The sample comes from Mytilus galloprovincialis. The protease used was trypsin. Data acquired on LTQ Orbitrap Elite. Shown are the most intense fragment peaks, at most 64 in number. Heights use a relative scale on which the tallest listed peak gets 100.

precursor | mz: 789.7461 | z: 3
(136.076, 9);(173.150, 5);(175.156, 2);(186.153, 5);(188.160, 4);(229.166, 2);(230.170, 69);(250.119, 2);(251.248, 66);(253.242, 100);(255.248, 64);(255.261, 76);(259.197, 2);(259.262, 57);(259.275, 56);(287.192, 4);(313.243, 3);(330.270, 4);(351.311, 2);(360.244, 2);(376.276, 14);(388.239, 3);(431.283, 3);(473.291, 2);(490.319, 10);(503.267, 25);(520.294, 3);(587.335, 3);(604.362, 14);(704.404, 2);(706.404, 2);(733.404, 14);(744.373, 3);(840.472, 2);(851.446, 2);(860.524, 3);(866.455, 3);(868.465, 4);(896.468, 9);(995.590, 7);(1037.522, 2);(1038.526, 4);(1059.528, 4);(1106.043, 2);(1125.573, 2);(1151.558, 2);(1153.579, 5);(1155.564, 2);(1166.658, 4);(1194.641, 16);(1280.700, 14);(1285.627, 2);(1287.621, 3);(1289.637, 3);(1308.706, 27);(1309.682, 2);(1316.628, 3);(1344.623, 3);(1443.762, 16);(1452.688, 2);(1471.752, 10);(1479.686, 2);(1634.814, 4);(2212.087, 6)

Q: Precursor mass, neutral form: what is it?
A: Subtract 1.00728 from the m/z and multiply the result by 3: 2366.216 Da.

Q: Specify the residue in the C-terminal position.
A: It is lysine (K).

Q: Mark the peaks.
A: [(376.28, "y1"), (490.32, "y2"), (604.36, "y3"), (733.40, "y4"), (896.47, "y5"), (1059.53, "y6"), (1287.62, "y8"), (287.19, "b1"), (388.24, "b2"), (503.27, "b3"), (860.52, "b4"), (1308.71, "b8"), (1471.75, "b9"), (1634.81, "b10"), (473.29, "y2-NH3"), (587.34, "y3-NH3"), (1155.56, "y7-H2O"), (259.20, "a1"), (360.24, "a2"), (1280.70, "a8"), (1443.76, "a9"), (136.08, "Imm-Y"), (230.17, "cleaved tag")]

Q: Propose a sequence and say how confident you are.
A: [TMT6plex]-GTDK[TMT6plex]YGNNYYENNK[TMT6plex]
Confidence in the match: 0.99

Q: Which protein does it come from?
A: NADH dehydrogenase [ubiquinone] 1 alpha subcomplex subunit 12 (MGAL_10B021962, A0A8B6F1J8), residues 44 to 57.